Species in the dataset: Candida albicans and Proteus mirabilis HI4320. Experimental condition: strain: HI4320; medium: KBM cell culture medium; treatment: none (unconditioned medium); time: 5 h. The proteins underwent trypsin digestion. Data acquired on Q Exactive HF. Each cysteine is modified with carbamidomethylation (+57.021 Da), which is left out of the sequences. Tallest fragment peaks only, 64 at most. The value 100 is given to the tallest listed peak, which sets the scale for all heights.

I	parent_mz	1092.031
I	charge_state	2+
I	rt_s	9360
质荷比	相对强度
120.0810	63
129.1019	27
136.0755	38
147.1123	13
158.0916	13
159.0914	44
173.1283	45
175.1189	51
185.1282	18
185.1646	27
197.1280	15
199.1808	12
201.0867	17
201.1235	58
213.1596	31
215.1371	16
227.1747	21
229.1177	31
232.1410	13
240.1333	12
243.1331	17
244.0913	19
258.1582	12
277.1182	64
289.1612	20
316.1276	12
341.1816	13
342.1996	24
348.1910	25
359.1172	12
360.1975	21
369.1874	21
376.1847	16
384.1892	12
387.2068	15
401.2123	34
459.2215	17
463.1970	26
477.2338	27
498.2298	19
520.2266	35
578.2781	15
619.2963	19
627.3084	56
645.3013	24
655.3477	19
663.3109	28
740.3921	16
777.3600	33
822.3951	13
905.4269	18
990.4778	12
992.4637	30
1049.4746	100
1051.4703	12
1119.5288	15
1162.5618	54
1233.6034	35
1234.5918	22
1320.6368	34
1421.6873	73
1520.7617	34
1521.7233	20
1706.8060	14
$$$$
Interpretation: TVFEWVTSALGSQGTVCAGGR (prob. 99%)
Mods: only the fixed ones
Elemental formula: C94H147N27O31S
Monoisotopic mass: 2182.0477 Da
Explained intensity: 62%
Bond coverage: 18 of 20
From protein: Histidine--tRNA ligase (hisS, B4EZT2)
Location: 269-289
Measured neutral mass: 2182.047 Da
Stretches of unproven order: T1-V2, G14-T15
Marked peaks: immonium F (120.0810), y(1)-NH3+ (158.0916), immonium W (159.0914), a(2)+ (173.1283), y(1)+ (175.1189), int. AL (185.1282), b(2)+ (201.1235), y(2)+ (232.1410), int. FE (277.1182), y(3)+ (289.1612), int. EW (316.1276), b(3)+ (348.1910), y(4)+ (360.1975), int. VFE (376.1847), b(4)-H2O+ (459.2215), int. FEW (463.1970), b(4)+ (477.2338), y(5)+ (520.2266), y(6)+ (619.2963), b(5)-H2O+ (645.3013), b(5)+ (663.3109), y(8)+ (777.3600), y(9)+ (905.4269), y(10)+ (992.4637), y(11)+ (1049.4746), y(12)+ (1162.5618), y(13)+ (1233.6034), y(14)+ (1320.6368), y(15)+ (1421.6873), y(16)+ (1520.7617), y(17)+ (1706.8060)